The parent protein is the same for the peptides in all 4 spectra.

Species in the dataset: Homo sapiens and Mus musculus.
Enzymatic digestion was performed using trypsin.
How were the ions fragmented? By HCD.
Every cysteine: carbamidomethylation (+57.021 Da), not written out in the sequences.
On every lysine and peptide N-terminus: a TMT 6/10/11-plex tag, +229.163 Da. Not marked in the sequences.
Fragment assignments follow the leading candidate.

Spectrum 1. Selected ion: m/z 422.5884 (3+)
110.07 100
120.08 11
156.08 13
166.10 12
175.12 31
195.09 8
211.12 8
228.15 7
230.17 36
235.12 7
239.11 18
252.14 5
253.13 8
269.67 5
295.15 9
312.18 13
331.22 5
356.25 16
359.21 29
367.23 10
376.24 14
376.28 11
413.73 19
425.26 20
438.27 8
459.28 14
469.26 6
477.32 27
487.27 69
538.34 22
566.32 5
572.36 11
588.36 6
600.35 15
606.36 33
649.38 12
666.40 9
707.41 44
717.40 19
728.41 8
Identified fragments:
m/z 175.12: y1
m/z 312.18: y2
m/z 425.26: y3
m/z 538.34: y4
m/z 666.40: y5
m/z 359.21: b1
m/z 487.27: b2
m/z 600.35: b3
m/z 728.41: b4
m/z 295.15: y2-NH3
m/z 649.38: y5-NH3
m/z 469.26: b2-H2O
m/z 331.22: a1
m/z 459.28: a2
m/z 572.36: a3
m/z 110.07: Imm-H
m/z 230.17: cleaved tag
Likeliest peptide: EQIQLLHR 0.99

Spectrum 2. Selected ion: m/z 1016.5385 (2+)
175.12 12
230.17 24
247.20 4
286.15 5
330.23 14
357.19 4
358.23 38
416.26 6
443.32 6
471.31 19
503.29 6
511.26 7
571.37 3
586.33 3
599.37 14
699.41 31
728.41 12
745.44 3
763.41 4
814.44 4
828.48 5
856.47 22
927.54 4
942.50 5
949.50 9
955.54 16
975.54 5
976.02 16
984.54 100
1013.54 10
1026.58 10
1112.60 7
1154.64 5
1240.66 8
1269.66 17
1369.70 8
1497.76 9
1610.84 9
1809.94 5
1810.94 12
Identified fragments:
m/z 175.12: y1
m/z 416.26: y3
m/z 503.29: y4
m/z 763.41: y6
m/z 358.23: b1
m/z 471.31: b2
m/z 599.37: b3
m/z 728.41: b4
m/z 856.47: b5
m/z 955.54: b6
m/z 1026.58: b7
m/z 1154.64: b8
m/z 1269.66: b9
m/z 286.15: y2-NH3
m/z 586.33: y5-CH4SO
m/z 699.41: y6-CH4SO
m/z 814.44: y7-CH4SO
m/z 942.50: y8-CH4SO
m/z 1013.54: y9-CH4SO
m/z 1112.60: y10-CH4SO
m/z 1240.66: y11-CH4SO
m/z 1369.70: y12-CH4SO
m/z 1497.76: y13-CH4SO
m/z 1610.84: y14-CH4SO
m/z 330.23: a1
m/z 443.32: a2
m/z 571.37: a3
m/z 828.48: a5
m/z 927.54: a6
m/z 984.54: prec-CH4SO^2+
m/z 230.17: cleaved tag
Likeliest peptide: QLQEQVAQDLM(+15.99)SLQR 0.99

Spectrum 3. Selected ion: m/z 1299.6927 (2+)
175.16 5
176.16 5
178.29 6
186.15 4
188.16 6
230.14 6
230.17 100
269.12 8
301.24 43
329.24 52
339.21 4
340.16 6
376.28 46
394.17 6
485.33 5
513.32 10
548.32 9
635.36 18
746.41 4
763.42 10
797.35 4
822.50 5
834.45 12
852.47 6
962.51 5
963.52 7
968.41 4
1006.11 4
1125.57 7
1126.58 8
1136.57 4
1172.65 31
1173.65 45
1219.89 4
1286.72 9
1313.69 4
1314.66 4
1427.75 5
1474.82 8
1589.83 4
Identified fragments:
m/z 376.28: y1
m/z 548.32: y3
m/z 635.36: y4
m/z 763.42: y5
m/z 834.45: y6
m/z 962.51: y7
m/z 1172.65: y9
m/z 329.24: b1
m/z 513.32: b3
m/z 852.47: b7
m/z 1125.57: b10
m/z 1126.58: y21-H2O^2+
m/z 301.24: a1
m/z 485.33: a3
m/z 269.12: PGN internal
m/z 339.21: PLQ internal
m/z 340.16: PGNA internal
m/z 230.17: cleaved tag
m/z 1173.65: y9 M+1
Likeliest peptide: VPSPGNAASDSTLPLQAQSGDK 0.99

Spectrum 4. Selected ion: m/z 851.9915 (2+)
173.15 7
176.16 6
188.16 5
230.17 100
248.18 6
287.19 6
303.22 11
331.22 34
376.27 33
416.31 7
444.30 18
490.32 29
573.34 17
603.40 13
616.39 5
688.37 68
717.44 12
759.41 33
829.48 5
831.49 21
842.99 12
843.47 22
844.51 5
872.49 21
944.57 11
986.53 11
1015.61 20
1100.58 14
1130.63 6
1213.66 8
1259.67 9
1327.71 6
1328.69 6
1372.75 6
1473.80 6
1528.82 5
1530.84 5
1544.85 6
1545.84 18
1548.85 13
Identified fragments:
m/z 376.27: y1
m/z 490.32: y2
m/z 603.40: y3
m/z 717.44: y4
m/z 831.49: y5
m/z 944.57: y6
m/z 1015.61: y7
m/z 1130.63: y8
m/z 1259.67: y9
m/z 1372.75: y10
m/z 331.22: b1
m/z 444.30: b2
m/z 573.34: b3
m/z 688.37: b4
m/z 759.41: b5
m/z 872.49: b6
m/z 986.53: b7
m/z 1100.58: b8
m/z 1213.66: b9
m/z 1327.71: b10
m/z 303.22: a1
m/z 416.31: a2
m/z 842.99: prec-H2O^2+
m/z 843.47: prec-NH3^2+
m/z 230.17: cleaved tag
Likeliest peptide: TLEDAINNLNK 0.99

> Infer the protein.
Nesprin-2 (Syne2, Q6ZWQ0, Mus musculus).